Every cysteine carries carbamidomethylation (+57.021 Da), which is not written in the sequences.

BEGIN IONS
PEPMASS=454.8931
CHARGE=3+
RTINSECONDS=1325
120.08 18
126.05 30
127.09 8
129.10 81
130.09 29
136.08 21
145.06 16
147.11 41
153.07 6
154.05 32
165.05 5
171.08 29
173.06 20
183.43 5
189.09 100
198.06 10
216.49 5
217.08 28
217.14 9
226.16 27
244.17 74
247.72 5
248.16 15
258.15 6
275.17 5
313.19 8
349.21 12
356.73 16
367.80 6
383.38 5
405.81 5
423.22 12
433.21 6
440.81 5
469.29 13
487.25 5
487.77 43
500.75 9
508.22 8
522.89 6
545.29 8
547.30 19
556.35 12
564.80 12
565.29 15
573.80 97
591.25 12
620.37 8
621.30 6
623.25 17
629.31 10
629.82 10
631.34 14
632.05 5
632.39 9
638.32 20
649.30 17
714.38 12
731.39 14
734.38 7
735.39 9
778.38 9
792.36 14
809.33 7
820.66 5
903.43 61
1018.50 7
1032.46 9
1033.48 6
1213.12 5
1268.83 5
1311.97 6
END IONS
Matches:
- SEGDFDRPSKPK, probability 0.99
Mods: none; Formula: C58H91N17O21; Monoisotopic mass: 1361.6575 Da; Matched intensity: 56%; Backbone bonds with an ion: 8 of 11; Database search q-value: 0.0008; Species: Trichoplusia ni
Explained peaks:
mz,ion
120.08,Imm-F
129.10,y1-H2O
130.09,y1-NH3
145.06,int. GD-CO
147.11,y1
173.06,int. GD
189.09,a2
217.08,b2
226.16,y2-H2O
244.17,y2
313.19,int. PSK
356.73,y6^2
469.29,int. RPSK
487.77,y8^2
545.29,y9^2
556.35,y5
564.80,y10-H2O^2
565.29,y10-NH3^2
573.80,y10^2
629.31,y11-H2O^2
629.82,y11-H2O^2 iso1
638.32,y11^2

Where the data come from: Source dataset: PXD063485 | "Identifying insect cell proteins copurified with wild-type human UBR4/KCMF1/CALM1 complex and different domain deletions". This one is from Trichoplusia ni. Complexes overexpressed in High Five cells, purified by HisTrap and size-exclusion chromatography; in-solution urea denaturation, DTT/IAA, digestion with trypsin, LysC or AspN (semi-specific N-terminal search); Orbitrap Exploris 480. Sample conditions: strain: High Five cells; material: purified recombinant human UBR4/KCMF1/CALM1 complex with copurified insect proteins; extract: HisTrap affinity and size-exclusion purification. Protease used: trypsin. Fragment spectra were generated by HCD and measured on Orbitrap Exploris 480.